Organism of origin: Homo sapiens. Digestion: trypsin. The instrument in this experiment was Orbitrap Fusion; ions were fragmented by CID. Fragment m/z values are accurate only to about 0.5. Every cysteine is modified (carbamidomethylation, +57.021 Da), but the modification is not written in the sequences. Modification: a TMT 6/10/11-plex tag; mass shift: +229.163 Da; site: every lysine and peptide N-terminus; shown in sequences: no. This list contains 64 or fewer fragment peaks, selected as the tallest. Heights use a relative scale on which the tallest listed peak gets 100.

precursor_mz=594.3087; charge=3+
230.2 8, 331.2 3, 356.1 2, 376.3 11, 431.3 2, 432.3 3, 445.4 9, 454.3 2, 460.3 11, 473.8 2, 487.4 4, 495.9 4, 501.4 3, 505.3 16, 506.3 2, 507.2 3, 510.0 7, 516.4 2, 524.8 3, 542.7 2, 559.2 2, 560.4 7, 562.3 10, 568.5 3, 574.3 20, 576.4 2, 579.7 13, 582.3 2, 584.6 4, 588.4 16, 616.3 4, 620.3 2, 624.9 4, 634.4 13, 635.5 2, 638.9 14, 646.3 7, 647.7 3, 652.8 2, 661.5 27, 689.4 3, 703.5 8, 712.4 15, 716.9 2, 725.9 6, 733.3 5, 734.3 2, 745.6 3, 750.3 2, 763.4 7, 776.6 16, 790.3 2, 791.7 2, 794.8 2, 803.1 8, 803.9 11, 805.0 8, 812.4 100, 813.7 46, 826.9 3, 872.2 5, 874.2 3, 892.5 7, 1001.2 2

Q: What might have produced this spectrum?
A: TEWSREEEEK
Posterior probability: 99%

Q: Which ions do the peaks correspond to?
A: {"376.3": "y1", "505.3": "y2", "634.4": "y3", "763.4": "y4", "892.5": "y5", "524.8": "y6^2", "568.5": "y7^2", "661.5": "y8^2", "725.9": "y9^2", "331.2": "b1", "460.3": "b2", "646.3": "b3", "733.3": "b4", "445.4": "b5^2", "510.0": "b6^2", "574.3": "b7^2", "638.9": "b8^2", "703.5": "b9^2", "487.4": "y2-H2O", "616.3": "y3-H2O", "432.3": "a2", "588.4": "p-H2O^3", "506.3": "y2 isotope", "635.5": "y3 isotope", "734.3": "b4 isotope"}

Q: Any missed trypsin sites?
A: Missed sites: 1, after R5.

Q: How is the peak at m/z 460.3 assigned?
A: The ion b2 accounts for m/z 460.3: the first 2 residues (TE), charge 1+.

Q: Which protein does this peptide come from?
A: Cell division cycle 5-like protein (CDC5L, Q99459), residues 61 to 70.

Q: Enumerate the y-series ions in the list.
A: y1, y2, y3, y4, y5, y6, y7, y8 and y9.